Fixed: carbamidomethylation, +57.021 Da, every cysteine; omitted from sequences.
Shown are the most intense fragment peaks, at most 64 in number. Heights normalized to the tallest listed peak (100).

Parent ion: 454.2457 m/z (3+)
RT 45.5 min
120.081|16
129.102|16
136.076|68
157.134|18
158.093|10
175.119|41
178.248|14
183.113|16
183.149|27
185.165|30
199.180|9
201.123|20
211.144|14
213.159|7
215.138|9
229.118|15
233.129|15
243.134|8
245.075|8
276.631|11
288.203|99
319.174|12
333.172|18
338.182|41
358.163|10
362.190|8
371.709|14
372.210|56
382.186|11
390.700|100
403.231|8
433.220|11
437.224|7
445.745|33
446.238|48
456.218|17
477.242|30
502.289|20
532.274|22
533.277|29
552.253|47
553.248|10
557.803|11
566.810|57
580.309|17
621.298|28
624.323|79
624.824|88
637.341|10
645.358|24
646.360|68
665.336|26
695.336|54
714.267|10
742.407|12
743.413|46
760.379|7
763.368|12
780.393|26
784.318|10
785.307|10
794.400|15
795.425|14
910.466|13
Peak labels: 624.824 y10(2+) iso1, 624.323 y10(2+), 136.076 imm Y, 566.810 y9(2+), 175.119 y1, 338.182 y2, 445.745 y7(2+), 621.298 y5, 502.289 y8(2+), 201.123 a2, 229.118 b2, 557.803 y9-H2O(2+), 358.163 b3, 158.093 y1-NH3, 760.379 y6-NH3
Candidate peptides:
- LDELLRPGEYR (99%)
Calculated monoisotopic mass: 1359.7147 Da | Mass error: +0.4 ppm | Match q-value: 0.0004 | Source protein: Pseudouridine synthase (Moth_1744, Q2RHP4) | Organism: Moorella thermoacetica | Neutral mass: 1359.715 Da | Residues the ladder does not order: L5-R6, P7-E9
Probably mixed in: YPLEDIR/2 at m/z 453.24, with 288.203 y2, 403.231 y3, 532.274 y4, 645.358 y5, 742.407 y6

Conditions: The sample originates from Moorella thermoacetica ATCC 39073. Experimental condition: strain: ATCC 39073. Peptides were produced with trypsin as the protease. Mass spectrometer Orbitrap Fusion Lumos, fragmentation HCD.